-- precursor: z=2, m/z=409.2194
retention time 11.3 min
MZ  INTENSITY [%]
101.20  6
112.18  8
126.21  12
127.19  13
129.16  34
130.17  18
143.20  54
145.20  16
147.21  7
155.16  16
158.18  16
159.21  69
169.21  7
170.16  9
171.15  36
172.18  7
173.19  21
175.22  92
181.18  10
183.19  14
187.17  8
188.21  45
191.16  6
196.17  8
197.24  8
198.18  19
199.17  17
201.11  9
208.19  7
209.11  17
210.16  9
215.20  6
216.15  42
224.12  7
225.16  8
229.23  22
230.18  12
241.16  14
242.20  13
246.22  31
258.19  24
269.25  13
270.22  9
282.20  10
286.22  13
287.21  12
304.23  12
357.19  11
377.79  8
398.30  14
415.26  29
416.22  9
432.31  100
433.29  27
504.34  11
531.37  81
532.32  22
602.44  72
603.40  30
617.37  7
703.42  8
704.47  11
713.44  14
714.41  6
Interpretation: NTAVWAR
Chance of being right: 99%
Competing matches: none
Elemental formula: C36H56N12O10
Calculated mass: 816.4242 Da
Precursor mass error: +0.0 ppm
Share of listed intensity explained: 56%
Protein match: Hexamerin 70b (Hex70b, Q6J4Q1)
Position in protein: 124-130
Observed mass: 816.424 Da
Termini: one end was not made by the enzyme
Peak annotations: y1-NH3 158.18; W immonium 159.21; y1 175.22; a2 188.21; b2-H2O 198.18; b2 216.15; y2-NH3 229.23; y2 246.22; b3-H2O 269.25; b3 287.21; y3-NH3 415.26; y3-NH3 M+1 416.22; y3 432.31; y3 M+1 433.29; y4 531.37; y4 M+1 532.32; y5 602.44; y5 M+1 603.40; y6 703.42

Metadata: The sample under study is from Apis mellifera. The sample: material: hemocytes; extract: cell-surface tryptic shaving peptides. Proteins were proteolysed with trypsin. Acquired on Orbitrap Exploris 240 with HCD. The fragment scans are low resolution (about ±0.5 m/z).